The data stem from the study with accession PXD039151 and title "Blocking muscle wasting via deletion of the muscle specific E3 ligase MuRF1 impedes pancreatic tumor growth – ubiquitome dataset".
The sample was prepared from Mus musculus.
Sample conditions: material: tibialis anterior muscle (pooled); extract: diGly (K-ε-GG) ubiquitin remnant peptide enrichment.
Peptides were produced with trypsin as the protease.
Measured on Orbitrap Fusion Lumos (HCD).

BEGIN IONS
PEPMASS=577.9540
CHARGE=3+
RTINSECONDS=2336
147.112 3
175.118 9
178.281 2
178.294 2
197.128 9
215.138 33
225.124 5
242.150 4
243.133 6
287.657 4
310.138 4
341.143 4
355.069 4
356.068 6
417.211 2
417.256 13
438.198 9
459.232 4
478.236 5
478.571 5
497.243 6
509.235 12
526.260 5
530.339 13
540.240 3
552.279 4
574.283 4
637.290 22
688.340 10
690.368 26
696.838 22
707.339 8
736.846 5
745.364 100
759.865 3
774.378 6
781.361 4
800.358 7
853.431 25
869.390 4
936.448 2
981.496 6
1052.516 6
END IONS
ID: ELPPDQAQYC(cam)IK(gg)R (99%)
PTMs: carbamidomethylation on C10 and a diglycine remnant of ubiquitin on K12; Molecular formula: C74H118N22O24S; Explained intensity: 75%; Cleavages seen: 9 of 12; Protein: Alpha-actinin-2 (Actn2, Q9JI91); Species: Mus musculus; Neutral mass: 1730.840 Da; Order not fixed by the main ion series: E1-L2, P4-Q6
Annotated peaks: y1 (175.118), y2 (417.256), y3 (530.339), y4 (690.368), y5 (853.431), y6 (981.496), y7 (1052.516), y10^2 (696.838), y11^2 (745.364), y11^3 (497.243), b2 (243.133), y11-NH3^2 (736.846), b2-H2O (225.124), a2 (215.138), int PPD (310.138), int PDQ (341.143), int PPDQ (438.198), int PPDQA (509.235), int PDQAQ (540.240), int PPDQAQ (637.290)